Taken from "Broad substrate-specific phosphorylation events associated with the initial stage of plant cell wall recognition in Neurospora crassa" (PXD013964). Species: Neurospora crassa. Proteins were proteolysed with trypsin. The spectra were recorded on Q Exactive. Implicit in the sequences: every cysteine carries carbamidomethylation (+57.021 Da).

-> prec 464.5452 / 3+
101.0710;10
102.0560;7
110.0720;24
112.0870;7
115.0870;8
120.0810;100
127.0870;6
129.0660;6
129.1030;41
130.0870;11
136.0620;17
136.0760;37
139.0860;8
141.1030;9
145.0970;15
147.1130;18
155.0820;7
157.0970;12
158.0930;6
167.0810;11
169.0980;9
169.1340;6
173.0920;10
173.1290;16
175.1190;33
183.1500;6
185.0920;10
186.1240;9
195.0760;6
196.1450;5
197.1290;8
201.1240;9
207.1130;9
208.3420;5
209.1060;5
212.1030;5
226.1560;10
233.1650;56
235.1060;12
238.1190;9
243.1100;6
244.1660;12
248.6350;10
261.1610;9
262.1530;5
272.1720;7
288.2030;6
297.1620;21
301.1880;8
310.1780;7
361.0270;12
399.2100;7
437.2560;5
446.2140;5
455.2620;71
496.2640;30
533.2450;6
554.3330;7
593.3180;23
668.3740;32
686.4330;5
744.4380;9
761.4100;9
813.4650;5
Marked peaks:
175.1190	y(1) +R
262.1530	y(2) +S
399.2100	y(3) +H
496.2640	y(4) +P
248.6350	y(4)++
593.3180	y(5) +P
297.1620	y(5)++
761.4100	y(7) +PA
158.0930	y(1)-NH3
167.0810	b(2)-H3PO4
238.1190	b(3)-H3PO4
446.2140	b(5)-H3PO4
533.2450	b(6)-H3PO4
110.0720	imm H
112.0870	imm R-NH3
Putative peptide: S(ph)PAAHSPAPPHSR
Estimated probability: 75%
Competing matches: SPAAHS(ph)PAPPHSR, probability 25%